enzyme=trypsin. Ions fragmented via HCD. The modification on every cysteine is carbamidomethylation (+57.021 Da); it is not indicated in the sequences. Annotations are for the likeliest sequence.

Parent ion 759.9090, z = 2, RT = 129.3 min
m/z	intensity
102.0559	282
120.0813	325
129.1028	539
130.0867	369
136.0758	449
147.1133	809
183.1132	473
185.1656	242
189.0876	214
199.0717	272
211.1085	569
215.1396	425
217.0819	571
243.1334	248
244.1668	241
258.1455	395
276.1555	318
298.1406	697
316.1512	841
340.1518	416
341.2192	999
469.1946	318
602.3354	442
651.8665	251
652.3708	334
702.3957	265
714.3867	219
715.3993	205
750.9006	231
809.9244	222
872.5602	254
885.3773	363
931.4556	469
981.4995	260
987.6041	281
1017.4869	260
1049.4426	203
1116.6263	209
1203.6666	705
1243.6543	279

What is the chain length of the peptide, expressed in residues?
The peptide has 13 residues.

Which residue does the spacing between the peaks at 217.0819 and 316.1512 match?
A gap of 99.0693 fits valine (V), residue mass 99.0684.

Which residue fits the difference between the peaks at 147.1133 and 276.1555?
Difference 129.0422, in line with glutamate (E) (residue mass 129.0426).

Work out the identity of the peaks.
[(147.1133, "y1 +K"), (276.1555, "y2 +E"), (872.5602, "y7"), (1116.6263, "y9 +ED"), (1203.6666, "y10 +S"), (602.3354, "y10²⁺"), (651.8665, "y11²⁺ +V"), (702.3957, "y12²⁺ +T"), (217.0819, "b2 +DT"), (316.1512, "b3 +V"), (1017.4869, "b9"), (1243.6543, "b11 +LI"), (129.1028, "y1-H2O"), (130.0867, "y1-NH3"), (258.1455, "y2-H2O"), (199.0717, "b2-H2O"), (298.1406, "b3-H2O"), (189.0876, "a2"), (750.9006, "p-H2O²⁺"), (215.1396, "int(TI)"), (243.1334, "int(IE)"), (102.0559, "Imm-E"), (652.3708, "y11²⁺+i")]

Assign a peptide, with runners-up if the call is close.
DTVSEDTIRLIEK
Match probability: 99%

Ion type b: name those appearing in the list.
b2, b3, b9 and b11.